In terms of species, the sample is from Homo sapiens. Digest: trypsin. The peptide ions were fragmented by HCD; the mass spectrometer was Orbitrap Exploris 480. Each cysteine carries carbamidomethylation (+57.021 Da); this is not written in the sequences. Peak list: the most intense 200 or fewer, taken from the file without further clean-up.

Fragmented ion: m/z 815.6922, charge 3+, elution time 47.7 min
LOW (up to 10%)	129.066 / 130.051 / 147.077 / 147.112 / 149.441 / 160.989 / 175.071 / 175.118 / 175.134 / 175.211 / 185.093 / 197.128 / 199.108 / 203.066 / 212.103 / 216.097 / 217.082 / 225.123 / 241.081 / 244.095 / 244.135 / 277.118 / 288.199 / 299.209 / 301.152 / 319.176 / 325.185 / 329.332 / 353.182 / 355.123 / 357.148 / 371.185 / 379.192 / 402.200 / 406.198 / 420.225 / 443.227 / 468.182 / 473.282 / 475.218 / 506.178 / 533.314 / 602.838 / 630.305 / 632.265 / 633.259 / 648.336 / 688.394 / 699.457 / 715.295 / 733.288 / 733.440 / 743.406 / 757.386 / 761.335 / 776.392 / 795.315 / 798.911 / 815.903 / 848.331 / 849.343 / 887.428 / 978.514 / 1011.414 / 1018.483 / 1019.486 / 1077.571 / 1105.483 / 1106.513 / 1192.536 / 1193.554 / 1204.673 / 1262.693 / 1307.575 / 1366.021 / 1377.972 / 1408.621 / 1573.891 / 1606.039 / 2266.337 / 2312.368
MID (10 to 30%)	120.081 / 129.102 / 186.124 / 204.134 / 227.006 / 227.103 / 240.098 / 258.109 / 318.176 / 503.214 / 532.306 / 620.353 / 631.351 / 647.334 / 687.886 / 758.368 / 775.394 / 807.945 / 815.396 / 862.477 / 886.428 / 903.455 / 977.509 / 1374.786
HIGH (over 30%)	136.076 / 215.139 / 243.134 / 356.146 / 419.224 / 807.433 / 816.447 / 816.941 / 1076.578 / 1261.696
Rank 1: ELYPEEFETDSSDQQDITNGK - 99%
Mods: none; Calculated mass: 2444.0503 Da; Error: +1.8 ppm; Explained intensity: 40%; From protein: Isoform 2 of Uncharacterized protein NKAPD1 (NKAPD1, Q6ZUT1-2); Protein's organism: Homo sapiens; Order taken from the database: E1-L2, P4-E6, F7-E8
Ions assigned:
| m/z | ion |
|---|---|
| 120.081 | imm F |
| 129.102 | y1-H2O |
| 136.076 | imm Y |
| 147.112 | y1 |
| 186.124 | y2-H2O |
| 204.134 | y2 |
| 215.139 | a2 |
| 225.123 | b2-H2O |
| 243.134 | b2 |
| 244.135 | b2 iso1 |
| 301.152 | y3-NH3 |
| 318.176 | y3 |
| 319.176 | y3 iso1 |
| 356.146 | internal PEE |
| 357.148 | internal PEE iso1 |
| 379.192 | y7-H2O++ |
| 402.200 | y4-NH3 |
| 406.198 | b3 |
| 419.224 | y4 |
| 420.225 | y4 iso1 |
| 443.227 | y8-H2O++ |
| 503.214 | internal PEEF |
| 532.306 | y5 |
| 533.314 | y5 iso1 |
| 630.305 | y6-NH3 |
| 647.334 | y6 |
| 648.336 | y6 iso1 |
| 757.386 | y7-H2O |
| 758.368 | y7-NH3 |
| 761.335 | b6 |
| 775.394 | y7 |
| 776.392 | y7 iso1 |
| 886.428 | y8-NH3 |
| 887.428 | y8-NH3 iso1 |
| 903.455 | y8 |
| 1011.414 | y18-H2O++ |
| 1018.483 | y9 |
| 1019.486 | y9 iso1 |
| 1192.536 | y11 |
| 1307.575 | y12 |
| 1408.621 | y13 |